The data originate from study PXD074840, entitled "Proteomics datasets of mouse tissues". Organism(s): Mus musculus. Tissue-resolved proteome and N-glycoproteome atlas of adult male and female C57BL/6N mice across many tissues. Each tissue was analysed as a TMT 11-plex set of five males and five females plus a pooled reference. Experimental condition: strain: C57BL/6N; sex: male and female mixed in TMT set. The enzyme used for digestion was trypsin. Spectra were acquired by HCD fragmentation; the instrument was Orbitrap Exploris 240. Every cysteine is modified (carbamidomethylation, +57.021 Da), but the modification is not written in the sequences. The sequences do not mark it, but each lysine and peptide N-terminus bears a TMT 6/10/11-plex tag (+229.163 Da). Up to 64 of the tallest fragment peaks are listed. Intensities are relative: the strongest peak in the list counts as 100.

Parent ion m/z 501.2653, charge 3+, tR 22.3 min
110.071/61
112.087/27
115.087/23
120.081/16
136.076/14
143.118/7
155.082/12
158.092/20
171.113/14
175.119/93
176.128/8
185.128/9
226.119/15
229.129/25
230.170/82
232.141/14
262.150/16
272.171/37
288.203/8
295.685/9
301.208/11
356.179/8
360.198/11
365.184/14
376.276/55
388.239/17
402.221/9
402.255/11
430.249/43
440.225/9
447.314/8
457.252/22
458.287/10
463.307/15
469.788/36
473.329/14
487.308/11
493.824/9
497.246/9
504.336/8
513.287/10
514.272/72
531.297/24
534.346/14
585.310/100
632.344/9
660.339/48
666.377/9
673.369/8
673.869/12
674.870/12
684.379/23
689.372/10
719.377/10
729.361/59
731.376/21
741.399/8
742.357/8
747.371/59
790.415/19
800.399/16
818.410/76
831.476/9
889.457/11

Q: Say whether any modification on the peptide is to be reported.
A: None.

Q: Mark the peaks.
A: 175.12 (y1), 232.14 (y2), 360.20 (y3), 457.25 (y4), 229.13 (y4^2), 514.27 (y5), 585.31 (y6), 684.38 (y7), 301.21 (b1), 430.25 (b2), 531.30 (b3), 660.34 (b4), 747.37 (b5), 818.41 (b6), 158.09 (y1-17), 440.23 (y4-17), 497.25 (y5-17), 513.29 (b3-18), 729.36 (b5-18), 800.40 (b6-18), 402.26 (a2), 632.34 (a4), 719.38 (a5), 790.42 (a6), 143.12 (int(AV-28)), 155.08 (int(GP)), 171.11 (int(AV)), 226.12 (int(PQ)), 112.09 (immonium R-17), 230.17 (cleaved tag)

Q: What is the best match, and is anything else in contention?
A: AETESAVAGPQGR
Reliability: almost certain